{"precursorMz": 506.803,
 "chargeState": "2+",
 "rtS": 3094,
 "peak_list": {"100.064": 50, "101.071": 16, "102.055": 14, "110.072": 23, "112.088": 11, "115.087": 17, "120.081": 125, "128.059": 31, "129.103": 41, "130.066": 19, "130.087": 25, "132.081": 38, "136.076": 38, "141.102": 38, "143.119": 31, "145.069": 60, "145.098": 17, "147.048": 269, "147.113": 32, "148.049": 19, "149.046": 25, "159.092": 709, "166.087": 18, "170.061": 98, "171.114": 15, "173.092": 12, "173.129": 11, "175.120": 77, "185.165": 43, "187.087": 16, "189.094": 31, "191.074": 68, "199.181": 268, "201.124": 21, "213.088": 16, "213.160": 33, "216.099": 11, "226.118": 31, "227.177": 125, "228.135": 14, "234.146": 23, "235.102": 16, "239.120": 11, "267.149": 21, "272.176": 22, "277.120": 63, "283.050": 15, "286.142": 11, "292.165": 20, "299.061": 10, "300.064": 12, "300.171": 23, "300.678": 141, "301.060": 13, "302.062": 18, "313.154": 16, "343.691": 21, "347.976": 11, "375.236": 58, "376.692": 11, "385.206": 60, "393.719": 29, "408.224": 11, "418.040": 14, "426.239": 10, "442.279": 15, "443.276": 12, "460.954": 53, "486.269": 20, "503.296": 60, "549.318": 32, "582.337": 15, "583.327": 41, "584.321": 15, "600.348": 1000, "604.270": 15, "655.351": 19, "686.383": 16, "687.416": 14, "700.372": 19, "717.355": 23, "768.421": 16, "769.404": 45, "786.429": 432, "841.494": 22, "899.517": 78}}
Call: ILWPQSIR - 99%
Elemental formula: C48H77N13O11 | Monoisotopic mass: 1011.5866 Da | Intensity explained: 65% | Cleavages seen: 6 of 7 | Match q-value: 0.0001 | Protein: DNA-directed RNA polymerase, mitochondrial (RPO41, P13433) | Organism: Saccharomyces cerevisiae | Observed mass: 1011.591 Da
Assigned peaks:
101.071  imm. Q
112.088  imm. R-NH3
159.092  imm. W
173.129  internal SI-CO
175.120  y1
199.181  a2
201.124  internal SI
216.099  internal QS
226.118  internal PQ
227.177  b2
272.176  internal LW-CO
292.165  y5-NH3++
300.171  internal LW
300.678  y5++
313.154  internal PQS
375.236  y3
385.206  y6-NH3++
393.719  y6++
426.239  internal PQSI
486.269  y4-NH3
503.296  y4
582.337  y5-H2O
583.327  y5-NH3
600.348  y5
768.421  y6-H2O
769.404  y6-NH3
786.429  y6
899.517  y7

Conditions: Sample from Saccharomyces cerevisiae. Digestion of the proteins employed trypsin. Spectra were acquired by HCD fragmentation.